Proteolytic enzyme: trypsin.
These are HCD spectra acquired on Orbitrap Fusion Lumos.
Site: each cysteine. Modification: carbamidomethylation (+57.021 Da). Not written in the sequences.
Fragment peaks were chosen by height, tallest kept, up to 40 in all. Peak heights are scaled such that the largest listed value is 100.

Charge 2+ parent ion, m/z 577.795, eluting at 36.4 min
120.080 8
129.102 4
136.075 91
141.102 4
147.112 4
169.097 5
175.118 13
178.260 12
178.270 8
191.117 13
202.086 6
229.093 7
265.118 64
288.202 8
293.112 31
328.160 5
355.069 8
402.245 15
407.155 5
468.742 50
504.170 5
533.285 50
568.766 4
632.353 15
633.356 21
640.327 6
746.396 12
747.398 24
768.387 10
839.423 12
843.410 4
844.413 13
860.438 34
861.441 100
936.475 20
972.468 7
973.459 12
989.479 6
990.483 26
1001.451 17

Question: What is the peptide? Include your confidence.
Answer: AFPAQTTSGFK
Confidence: near certain, 99%

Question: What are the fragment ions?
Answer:
468.74 y9 2+
936.48 y9
191.12 a2
839.42 y8
768.39 y7
120.08 imm. F
640.33 y6
129.10 y1-H2O
147.11 y1
Looks chimeric with: YENNVMNIR/2 at m/z 576.78, with y1 175.12, y2 288.20, b2 293.11, y3 402.25, b3 407.16, y4 533.29, y5 632.35, y6 746.40, y7 860.44, y8 989.48